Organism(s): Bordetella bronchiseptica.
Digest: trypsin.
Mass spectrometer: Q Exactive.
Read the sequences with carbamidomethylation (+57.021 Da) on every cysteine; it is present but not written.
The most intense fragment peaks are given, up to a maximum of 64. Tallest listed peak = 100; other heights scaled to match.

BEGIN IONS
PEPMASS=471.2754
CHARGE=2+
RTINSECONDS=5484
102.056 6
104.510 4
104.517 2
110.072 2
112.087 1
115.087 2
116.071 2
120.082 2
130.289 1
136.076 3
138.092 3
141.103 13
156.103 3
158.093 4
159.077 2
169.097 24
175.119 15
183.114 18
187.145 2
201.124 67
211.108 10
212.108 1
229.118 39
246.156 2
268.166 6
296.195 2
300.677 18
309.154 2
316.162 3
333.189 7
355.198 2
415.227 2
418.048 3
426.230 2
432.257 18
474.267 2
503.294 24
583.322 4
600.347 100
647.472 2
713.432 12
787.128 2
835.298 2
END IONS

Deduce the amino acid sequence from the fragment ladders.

The precursor at m/z 471.2754 with charge 2+ has a neutral mass of 940.536 Da.

Series: y; read from: C-terminus; start: water plus a proton (19.018):
y1 175.119: +156.101 = R
y2 246.156: +71.037 = A
y3 333.189: +87.033 = S
y4 432.257: +99.068 = V
y5 503.294: +71.037 = A
y6 600.347: +97.053 = P
y7 713.432: +113.085 = L/I
Remaining mass between the last y ion and MH+: 228.11 = maybe D + L/I, or E + V, or M + P; order not shown

Putting the steps together: [gap 228.11]LPAVSAR. This is not a full sequence. L is written for L/I.

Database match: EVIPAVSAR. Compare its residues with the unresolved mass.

228.11: EV, 228.111 by calculation
Its calculated mass is 940.534 Da, and the precursor gives 940.536.

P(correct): 99%
Ions assigned: a1 102.06, imm(R-NH3) 112.09, int(PA-CO) 141.10, y1-NH3 158.09, int(SA) 159.08, int(PA) 169.10, y1 175.12, a2 201.12, b2-H2O 211.11, b2 229.12, y2 246.16, int(PAV) 268.17, y6^2+ 300.68, y3-NH3 316.16, y3 333.19, int(PAVS) 355.20, y4-NH3 415.23, y4 432.26, y5 503.29, y6-NH3 583.32, y6 600.35, y7 713.43